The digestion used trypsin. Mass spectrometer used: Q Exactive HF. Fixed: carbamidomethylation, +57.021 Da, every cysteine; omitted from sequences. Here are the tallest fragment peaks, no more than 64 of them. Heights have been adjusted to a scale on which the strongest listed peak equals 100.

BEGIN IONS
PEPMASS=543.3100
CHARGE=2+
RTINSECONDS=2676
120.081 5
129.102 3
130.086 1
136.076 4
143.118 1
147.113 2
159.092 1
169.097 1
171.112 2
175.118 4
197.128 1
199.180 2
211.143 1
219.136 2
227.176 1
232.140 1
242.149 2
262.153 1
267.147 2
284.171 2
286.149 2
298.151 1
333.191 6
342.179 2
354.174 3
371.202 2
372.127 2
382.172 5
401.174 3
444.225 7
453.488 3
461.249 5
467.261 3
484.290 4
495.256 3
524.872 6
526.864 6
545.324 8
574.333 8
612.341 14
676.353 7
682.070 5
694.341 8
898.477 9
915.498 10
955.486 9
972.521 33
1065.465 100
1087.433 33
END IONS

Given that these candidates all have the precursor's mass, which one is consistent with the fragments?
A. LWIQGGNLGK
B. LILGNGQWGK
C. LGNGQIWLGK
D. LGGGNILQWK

Option D.

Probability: 99%
What each peak is: 129.10 is y1-H2O | 130.09 is y1-NH3 | 143.12 is a2 | 147.11 is y1 | 159.09 is immonium W | 171.11 is b2 | 267.15 is b4-H2O | 333.19 is y2 | 382.17 is b5-NH3 | 444.23 is y3-NH3 | 461.25 is y3 | 495.26 is b6-NH3 | 574.33 is y4 | 898.48 is y8-NH3 | 915.50 is y8 | 972.52 is y9